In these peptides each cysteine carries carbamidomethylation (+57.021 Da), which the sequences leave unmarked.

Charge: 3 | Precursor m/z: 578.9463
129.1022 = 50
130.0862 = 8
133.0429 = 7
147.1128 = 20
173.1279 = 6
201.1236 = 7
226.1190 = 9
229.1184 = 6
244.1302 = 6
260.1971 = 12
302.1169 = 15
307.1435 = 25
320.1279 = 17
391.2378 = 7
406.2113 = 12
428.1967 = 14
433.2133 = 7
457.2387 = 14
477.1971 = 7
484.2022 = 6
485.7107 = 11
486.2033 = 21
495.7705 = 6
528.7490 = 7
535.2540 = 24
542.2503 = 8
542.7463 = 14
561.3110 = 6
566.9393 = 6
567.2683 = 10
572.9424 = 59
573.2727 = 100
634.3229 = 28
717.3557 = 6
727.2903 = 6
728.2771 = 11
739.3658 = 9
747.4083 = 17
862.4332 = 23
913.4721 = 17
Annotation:
573.2727	prec-17(3+)
572.9424	prec-18(3+)
129.1022	y1-18
634.3229	y5
307.1435	y2
535.2540	y4
862.4332	y7
486.2033	b8-17(2+)
147.1128	y1
747.4083	y6
428.1967	b7-18(2+)
542.7463	b9-17(2+)
406.2113	y3
485.7107	b8-18(2+)
728.2771	b6-17
739.3658	y12(2+)
130.0862	y1-17
542.2503	b9-18(2+)
201.1236	int(DL-28)
133.0429	C(cam) immonium
727.2903	b6-18
484.2022	b4-17
495.7705	y8(2+)
229.1184	int(DL)
244.1302	int(KD)
Call: QEKDEDKDLVEVCK (prob. 99%)
PTMs: only the fixed ones
Mass error: +1.7 ppm
Share of listed intensity explained: 77%
Cleavages seen: 9 of 13
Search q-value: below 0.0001
Order taken from the database: Q1-E2, K3-D6

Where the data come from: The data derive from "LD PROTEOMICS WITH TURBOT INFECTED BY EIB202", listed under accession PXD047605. Sample origin: Scophthalmus maximus. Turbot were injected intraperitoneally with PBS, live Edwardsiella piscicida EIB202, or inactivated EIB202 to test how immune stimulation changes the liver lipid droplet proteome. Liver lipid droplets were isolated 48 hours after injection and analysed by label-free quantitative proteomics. Sample conditions: material: liver lipid droplets; time: 48 hours post-injection; treatment: PBS injection (control). Peptides were produced with trypsin as the protease. Instrument used: Q Exactive HF. Fragmentation used: HCD.